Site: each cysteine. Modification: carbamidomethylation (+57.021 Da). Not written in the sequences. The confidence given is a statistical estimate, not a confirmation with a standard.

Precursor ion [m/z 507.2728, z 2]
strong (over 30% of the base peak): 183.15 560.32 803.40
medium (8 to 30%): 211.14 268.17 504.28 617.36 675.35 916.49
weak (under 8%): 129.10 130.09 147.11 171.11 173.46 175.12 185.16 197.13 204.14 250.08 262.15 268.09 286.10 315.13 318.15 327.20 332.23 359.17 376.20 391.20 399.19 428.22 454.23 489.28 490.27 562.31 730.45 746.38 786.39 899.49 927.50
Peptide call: PIGADALNSR
Probability: 0.99
Modifications: none
Chemical formula: C42H72N14O15
Matched intensity: 75%
Bond coverage: 9 of 9
From protein: Oxidoreductase, 2-nitropropane dioxygenase family protein (HMPREF0397_0307, D5RAS2)
Location: 67-76
Taxon: Fusobacterium nucleatum
Observed mass: 1012.531 Da
Order taken from the database: none
Identified fragments: 171.11 -> IG internal | 175.12 -> y1 | 183.15 -> a2 | 211.14 -> b2 | 262.15 -> y2 | 268.17 -> b3 | 315.13 -> GADA internal | 359.17 -> y3-NH3 | 376.20 -> y3 | 454.23 -> b5 | 489.28 -> y4 | 560.32 -> y5 | 675.35 -> y6 | 746.38 -> y7 | 803.40 -> y8 | 916.49 -> y9

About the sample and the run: Organism: Fusobacterium nucleatum subsp. nucleatum ATCC 23726. Recorded for this sample: strain: ATCC 23726. Proteins were subjected to digestion with trypsin. Spectra from Orbitrap Fusion, fragmentation method HCD.